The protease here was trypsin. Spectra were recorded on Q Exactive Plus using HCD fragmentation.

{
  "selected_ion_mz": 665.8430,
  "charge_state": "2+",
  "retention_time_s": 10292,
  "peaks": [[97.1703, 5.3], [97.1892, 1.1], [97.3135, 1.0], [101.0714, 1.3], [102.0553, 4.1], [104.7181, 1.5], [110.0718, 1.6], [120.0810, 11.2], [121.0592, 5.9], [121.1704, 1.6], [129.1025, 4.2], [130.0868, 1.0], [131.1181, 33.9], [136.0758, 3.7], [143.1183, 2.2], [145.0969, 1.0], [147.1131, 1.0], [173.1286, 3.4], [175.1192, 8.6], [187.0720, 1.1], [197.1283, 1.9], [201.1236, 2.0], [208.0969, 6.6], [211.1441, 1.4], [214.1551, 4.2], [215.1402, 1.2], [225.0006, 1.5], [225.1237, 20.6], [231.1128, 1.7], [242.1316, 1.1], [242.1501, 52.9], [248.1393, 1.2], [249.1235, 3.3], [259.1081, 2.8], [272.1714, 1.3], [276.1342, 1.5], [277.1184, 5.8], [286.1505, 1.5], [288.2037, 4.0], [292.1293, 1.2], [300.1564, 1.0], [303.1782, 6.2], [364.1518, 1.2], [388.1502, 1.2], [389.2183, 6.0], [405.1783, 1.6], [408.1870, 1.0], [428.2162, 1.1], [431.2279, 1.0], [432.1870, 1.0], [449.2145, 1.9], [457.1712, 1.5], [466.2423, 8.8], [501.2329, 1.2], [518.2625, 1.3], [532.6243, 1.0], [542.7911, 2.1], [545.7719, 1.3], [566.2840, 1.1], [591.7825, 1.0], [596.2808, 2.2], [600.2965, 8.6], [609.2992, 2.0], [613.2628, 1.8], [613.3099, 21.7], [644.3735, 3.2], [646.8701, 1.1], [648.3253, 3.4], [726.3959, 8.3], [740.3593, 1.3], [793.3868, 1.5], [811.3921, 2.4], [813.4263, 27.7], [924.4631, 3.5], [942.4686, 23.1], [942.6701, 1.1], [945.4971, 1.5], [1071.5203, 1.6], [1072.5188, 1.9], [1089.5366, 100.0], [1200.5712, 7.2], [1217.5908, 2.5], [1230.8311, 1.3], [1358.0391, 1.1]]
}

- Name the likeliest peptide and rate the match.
  LQFESIFYQR
Certainty: very high

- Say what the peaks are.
  imm(Q) = 101.0714, imm(E) = 102.0553, imm(F) = 120.0810, imm(Y) = 136.0758, internal-SI-CO = 173.1286, y1 = 175.1192, internal-SI = 201.1236, a2 = 214.1551, b2-NH3 = 225.1237, b2 = 242.1501, internal-QF-CO = 248.1393, internal-FE-CO = 249.1235, internal-FE-H2O = 259.1081, internal-QF = 276.1342, internal-FE = 277.1184, y2-NH3 = 286.1505, internal-YQ = 292.1293, y2 = 303.1782, internal-FES = 364.1518, b3 = 389.2183, internal-QFE = 405.1783, y3-NH3 = 449.2145, y3 = 466.2423, b4-NH3 = 501.2329, b4 = 518.2625, y4-NH3 = 596.2808, y9-H2O(2+) = 600.2965, y9(2+) = 609.2992, y4 = 613.3099, y5 = 726.3959, y6 = 813.4263, y7-H2O = 924.4631, y7 = 942.4686, y8-H2O = 1071.5203, y8-NH3 = 1072.5188, y8 = 1089.5366, y9-NH3 = 1200.5712, y9 = 1217.5908
Likely co-fragmented peptide: ASTHELTALEDSVQLDLR/3 at m/z 666.68, with y2 = 288.2037, y5 = 644.3735, b7 = 740.3593, b8 = 811.3921, y8 = 945.4971